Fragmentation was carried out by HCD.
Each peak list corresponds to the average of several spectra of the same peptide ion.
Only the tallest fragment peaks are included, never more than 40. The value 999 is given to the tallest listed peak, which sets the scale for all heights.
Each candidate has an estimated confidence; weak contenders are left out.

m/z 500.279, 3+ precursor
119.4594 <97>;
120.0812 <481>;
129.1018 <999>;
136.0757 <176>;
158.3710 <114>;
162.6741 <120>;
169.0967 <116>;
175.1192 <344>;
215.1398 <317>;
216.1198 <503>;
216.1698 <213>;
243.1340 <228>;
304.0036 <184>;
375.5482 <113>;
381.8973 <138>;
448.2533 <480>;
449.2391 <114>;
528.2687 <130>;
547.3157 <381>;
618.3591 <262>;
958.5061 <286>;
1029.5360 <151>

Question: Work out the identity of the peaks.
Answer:
175.1192: y1
448.2533: y4
547.3157: y5
618.3591: y6
958.5061: y9
1029.5360: y10
243.1340: b2
216.1198: y4-NH3++
215.1398: a2
169.0967: internal AP

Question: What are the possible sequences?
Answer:
1. LEVKAPNEAVSSVR (prob. 99%)

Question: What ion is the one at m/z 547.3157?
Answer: m/z: 547.3157 | Ion: y5 | Description: the last 5 residues (VSSVR), charge 1+

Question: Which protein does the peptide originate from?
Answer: Alpha-2-macroglobulin (yfhM, P76578), residues 723 to 736.

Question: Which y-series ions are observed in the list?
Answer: y1, y4, y5, y6, y9 and y10.